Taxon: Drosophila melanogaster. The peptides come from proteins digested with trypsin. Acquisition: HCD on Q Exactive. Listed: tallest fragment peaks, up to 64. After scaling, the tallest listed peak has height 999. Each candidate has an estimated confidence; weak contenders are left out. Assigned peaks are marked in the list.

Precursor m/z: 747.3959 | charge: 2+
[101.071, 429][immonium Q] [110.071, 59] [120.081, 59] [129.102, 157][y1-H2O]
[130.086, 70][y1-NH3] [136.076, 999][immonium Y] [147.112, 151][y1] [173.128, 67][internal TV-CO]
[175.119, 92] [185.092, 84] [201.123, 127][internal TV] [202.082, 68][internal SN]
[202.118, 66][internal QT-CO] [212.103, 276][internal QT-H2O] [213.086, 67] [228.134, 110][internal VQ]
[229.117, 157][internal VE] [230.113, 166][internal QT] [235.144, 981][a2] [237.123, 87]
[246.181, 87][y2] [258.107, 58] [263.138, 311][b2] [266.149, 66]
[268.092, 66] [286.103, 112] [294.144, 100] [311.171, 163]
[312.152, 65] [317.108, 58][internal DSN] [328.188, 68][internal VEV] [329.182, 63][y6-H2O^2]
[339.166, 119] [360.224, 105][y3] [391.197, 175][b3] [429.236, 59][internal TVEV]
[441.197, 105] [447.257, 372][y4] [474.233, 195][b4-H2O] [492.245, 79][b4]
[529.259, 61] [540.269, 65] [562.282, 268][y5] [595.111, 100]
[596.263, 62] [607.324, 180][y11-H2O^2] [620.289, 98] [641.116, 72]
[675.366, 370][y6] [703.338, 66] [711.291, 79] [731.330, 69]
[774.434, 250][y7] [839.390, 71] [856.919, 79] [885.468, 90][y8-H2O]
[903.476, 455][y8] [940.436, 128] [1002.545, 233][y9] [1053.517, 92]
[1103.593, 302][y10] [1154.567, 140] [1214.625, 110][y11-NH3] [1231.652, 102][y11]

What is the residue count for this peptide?
It contains 13 residues.

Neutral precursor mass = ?
It is 1492.777 Da, since (m/z − 1.00728) × 2 gives that value.

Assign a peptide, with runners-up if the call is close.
{"YVQTVEVLDSNVK": "firm"}

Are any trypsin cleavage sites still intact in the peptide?
Count: 0.

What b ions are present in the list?
b2, b3 and b4.

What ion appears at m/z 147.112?
For m/z 147.112, the assignment is y1: the last residue (K), charge 1+.